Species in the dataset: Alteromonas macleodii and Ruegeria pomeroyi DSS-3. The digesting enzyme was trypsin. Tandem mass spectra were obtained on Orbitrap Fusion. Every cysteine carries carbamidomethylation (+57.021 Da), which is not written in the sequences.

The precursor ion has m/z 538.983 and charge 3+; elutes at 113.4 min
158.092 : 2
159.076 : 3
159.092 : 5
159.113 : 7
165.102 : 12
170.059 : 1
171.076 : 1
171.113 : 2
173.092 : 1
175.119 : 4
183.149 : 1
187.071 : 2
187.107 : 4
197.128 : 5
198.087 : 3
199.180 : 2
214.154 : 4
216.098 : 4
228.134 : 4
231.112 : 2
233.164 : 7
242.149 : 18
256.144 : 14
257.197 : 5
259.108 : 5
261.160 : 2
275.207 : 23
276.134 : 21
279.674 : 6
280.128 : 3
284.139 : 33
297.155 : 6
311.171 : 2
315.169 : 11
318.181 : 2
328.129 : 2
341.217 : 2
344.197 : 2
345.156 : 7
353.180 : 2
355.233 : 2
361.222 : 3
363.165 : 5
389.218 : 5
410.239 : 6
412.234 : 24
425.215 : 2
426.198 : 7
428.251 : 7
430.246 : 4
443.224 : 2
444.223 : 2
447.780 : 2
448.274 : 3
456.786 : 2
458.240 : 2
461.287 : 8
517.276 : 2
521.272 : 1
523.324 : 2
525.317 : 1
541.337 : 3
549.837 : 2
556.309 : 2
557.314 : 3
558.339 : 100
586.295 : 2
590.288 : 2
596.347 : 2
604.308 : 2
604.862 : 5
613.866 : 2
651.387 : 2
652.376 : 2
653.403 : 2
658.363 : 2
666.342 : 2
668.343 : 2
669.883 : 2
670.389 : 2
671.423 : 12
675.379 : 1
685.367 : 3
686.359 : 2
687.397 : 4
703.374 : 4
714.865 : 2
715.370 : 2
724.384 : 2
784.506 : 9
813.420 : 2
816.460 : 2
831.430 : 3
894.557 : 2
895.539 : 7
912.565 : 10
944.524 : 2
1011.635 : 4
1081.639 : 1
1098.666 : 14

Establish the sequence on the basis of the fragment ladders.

Precursor m/z 538.983 at 3+ works out to 1613.927 Da neutral mass.

y ions in order from the C-terminus, measured from water plus a proton (19.018):
y2 275.207: +256.189 = maybe K + K
y3 461.287: +186.080 = W
y4 558.339: +97.052 = P
y5 671.423: +113.084 = L/I
y6 784.506: +113.083 = L/I
y7 912.565: +128.059 = Q
y8 1011.635: +99.070 = V
y9 1098.666: +87.031 = S
Last y -> MH+ (whole peptide): 516.27 = an unresolved gap

Reading the b ions from the N-terminus, with a proton (1.007) as the start:
b? 242.149: +241.142 = perhaps L/I + Q (order unknown)
b? 389.218: +147.069 = F
b? 517.276: +128.058 = Q
b? 604.308: +87.032 = S
b? 703.374: +99.066 = V
b? 831.430: +128.056 = Q
b? 944.524: +113.094 = L/I

So far the sequence reads <gap 241.142>FQSVQLLPW<gap 256.189>, with masses in place of the unread parts. Any L could be I.

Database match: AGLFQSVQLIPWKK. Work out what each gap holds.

The gap of 241.142 is AGL, calculated 241.143.
The gap of 256.189 is KK, calculated 256.190.
Its calculated mass is 1613.929 Da, and the precursor gives 1613.927.

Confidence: confident
Marked peaks: 558.339: y4 | 284.139: int. PW | 412.234: int. PWK | 275.207: y2 | 276.134: int. FQ | 242.149: b3 | 1098.666: y9 | 256.144: int. PW-CO | 671.423: y5 | 912.565: y7 | 784.506: y6 | 461.287: y3 | 233.164: int. LF-CO | 428.251: int. SVQL | 345.156: int. FQS-H2O | 895.539: y7-NH3 | 159.113: int. SV-CO | 279.674: y4²⁺ | 363.165: int. FQS | 604.862: y10-H2O²⁺ | 257.197: y2-H2O | 389.218: b4 | 159.092: imm. W | 703.374: b7 | 687.397: y11²⁺ | 1011.635: y8 | 228.134: int. VQ | 216.098: int. QS | 187.107: int. SV | 214.154: a3 | 198.087: int. QS-H2O | 831.430: b8 | 361.222: a4 | 685.367: b7-H2O | 448.274: y7-NH3²⁺ | 355.233: int. QLI | 261.160: int. LF | 171.113: int. GL | 613.866: y10²⁺ | 604.308: b6 | 517.276: b5 | 549.837: y9²⁺ | 586.295: b6-H2O | 341.217: int. VQL | 813.420: b8-H2O | 456.786: y7²⁺ | 443.224: int. QSVQ | 318.181: int. GLF | 944.524: b9 | 1081.639: y9-NH3 | 525.317: int. IPWK | 675.379: a7